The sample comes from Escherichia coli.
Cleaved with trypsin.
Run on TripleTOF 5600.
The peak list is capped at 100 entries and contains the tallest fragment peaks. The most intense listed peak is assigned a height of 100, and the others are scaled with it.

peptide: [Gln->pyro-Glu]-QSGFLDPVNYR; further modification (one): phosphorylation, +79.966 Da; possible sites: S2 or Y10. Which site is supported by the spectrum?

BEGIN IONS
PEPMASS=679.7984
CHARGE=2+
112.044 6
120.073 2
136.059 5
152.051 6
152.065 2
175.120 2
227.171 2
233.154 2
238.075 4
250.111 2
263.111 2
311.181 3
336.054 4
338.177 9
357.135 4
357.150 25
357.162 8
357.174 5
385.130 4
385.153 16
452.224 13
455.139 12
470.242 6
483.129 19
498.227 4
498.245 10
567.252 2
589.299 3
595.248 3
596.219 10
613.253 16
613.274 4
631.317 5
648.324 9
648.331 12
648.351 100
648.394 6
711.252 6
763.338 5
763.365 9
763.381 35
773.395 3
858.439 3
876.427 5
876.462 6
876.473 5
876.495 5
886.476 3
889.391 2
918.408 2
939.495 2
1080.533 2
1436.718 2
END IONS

The ion evidence from b4 at 483.129, y5 at 648.351 and y6 at 763.381 matches a modified S2 and not a modification on Y10. The position is S2, as in [Gln->pyro-Glu]-QS[Phospho]GFLDPVNYR.

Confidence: 0.99
Matched peaks:
175.120 → y1 +R
338.177 → y2 +Y
452.224 → y3 +N
648.351 → y5 +PV
763.381 → y6 +D
876.462 → y7 +L
1080.533 → y9 +GF
336.054 → b3 +[Gln->pyro-Glu]-QS[Phospho]G
483.129 → b4 +F
596.219 → b5 +L
711.252 → b6 +D
631.317 → y5-NH3
858.439 → y7-H2O
385.153 → b4-H3PO4
498.227 → b5-H3PO4
613.253 → b6-H3PO4